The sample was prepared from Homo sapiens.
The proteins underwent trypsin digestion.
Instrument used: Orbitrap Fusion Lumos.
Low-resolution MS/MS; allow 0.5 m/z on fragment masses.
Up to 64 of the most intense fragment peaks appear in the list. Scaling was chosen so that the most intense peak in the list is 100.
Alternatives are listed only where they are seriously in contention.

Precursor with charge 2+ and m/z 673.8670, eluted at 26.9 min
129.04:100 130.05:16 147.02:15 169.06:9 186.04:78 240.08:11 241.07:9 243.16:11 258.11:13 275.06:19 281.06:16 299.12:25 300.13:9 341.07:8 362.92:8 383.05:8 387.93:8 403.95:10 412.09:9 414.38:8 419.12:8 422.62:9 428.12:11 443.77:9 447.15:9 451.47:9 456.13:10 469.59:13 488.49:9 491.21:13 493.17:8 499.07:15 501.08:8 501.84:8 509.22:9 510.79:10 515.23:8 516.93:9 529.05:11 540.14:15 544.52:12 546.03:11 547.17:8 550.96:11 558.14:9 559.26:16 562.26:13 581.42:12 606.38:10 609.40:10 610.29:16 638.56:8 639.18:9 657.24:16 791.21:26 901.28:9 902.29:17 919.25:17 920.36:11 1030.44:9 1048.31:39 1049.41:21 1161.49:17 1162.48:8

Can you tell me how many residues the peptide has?
Residue count: 12.

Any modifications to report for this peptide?
Negative.

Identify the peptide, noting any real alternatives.
GKIEQTQASEKK
Confidence in the match: 99%

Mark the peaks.
y1-H2O (129.04), y1 (147.02), b2-NH3 (169.06), b2 (186.04), y2-NH3 (258.11), y2 (275.06), b3-H2O (281.06), b3 (299.12), b4 (428.12), y4 (491.21), y5 (562.26), y10²⁺ (581.42), b6-H2O (639.18), b6 (657.24), y7 (791.21), y8 (919.25), y8 13C (920.36), y9-H2O (1030.44), y9 (1048.31), y9 13C (1049.41), y10 (1161.49), y10 13C (1162.48)

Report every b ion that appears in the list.
b2, b3, b4 and b6.

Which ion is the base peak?
m/z 129.04 corresponds to y1-H2O, i.e. the last residue (K), charge 1+ after loss of water.

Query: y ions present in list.
y1, y2, y4, y5, y7, y8, y9 and y10.